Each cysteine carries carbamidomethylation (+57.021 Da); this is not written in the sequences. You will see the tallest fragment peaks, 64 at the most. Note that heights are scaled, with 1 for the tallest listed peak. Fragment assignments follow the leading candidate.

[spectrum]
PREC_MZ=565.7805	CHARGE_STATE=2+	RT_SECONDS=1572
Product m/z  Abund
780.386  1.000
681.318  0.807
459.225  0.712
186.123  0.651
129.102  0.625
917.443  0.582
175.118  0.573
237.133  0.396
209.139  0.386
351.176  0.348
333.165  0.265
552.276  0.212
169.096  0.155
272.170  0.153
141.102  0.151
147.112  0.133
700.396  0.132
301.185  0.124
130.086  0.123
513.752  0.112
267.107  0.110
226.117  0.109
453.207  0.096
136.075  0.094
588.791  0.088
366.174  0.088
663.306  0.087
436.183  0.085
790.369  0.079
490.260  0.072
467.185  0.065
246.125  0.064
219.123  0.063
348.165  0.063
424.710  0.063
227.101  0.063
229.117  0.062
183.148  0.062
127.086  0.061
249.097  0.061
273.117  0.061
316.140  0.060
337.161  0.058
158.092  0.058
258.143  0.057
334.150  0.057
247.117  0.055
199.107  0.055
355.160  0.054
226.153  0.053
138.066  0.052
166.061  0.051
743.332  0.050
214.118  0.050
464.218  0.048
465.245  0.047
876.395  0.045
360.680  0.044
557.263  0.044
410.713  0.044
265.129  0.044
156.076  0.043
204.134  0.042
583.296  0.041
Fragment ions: y1 +R at 175.12, y3 +YD at 453.21, y4 +V at 552.28, y5 +E at 681.32, y6 +V at 780.39, y7 +H at 917.44, y7^2 at 459.23, b2 +NV at 214.12, b3 +H at 351.18, y1-NH3 at 158.09, y2-NH3 at 273.12, y3-NH3 at 436.18, y5-H2O at 663.31, b3-H2O at 333.17, b3-NH3 at 334.15, a2 at 186.12, p-NH3^2 at 557.26, int(VH-CO) at 209.14, int(VE) at 229.12, int(VH) at 237.13, int(HVE-H2O) at 348.17, int(HVE) at 366.17, int(VHVE) at 465.25, imm. Y at 136.08
Sequence: NVHVEVYDR
Confidence in the match: confident, 99%
Next best: none
Elemental formula: C49H75N15O16 | Monoisotopic mass: 1129.5516 Da | Precursor mass error: -4.6 ppm | Matched intensity: 66% | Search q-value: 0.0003 | Protein match: Titin (Ttn, A2ASS6) | Position in protein: 17278-17286 | Protein's organism: Mus musculus | Precursor neutral mass: 1129.546 Da | Order not fixed by the main ion series: N1-V2, Y7-D8

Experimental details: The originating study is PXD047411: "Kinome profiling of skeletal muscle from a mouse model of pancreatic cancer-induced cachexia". Source organism: Mus musculus. Experimental condition: strain: C57BL/6J; material: quadriceps muscle; extract: multiplexed kinase inhibitor bead enrichment. Protein digestion was performed with trypsin. Run on Q Exactive HF, fragmented with HCD.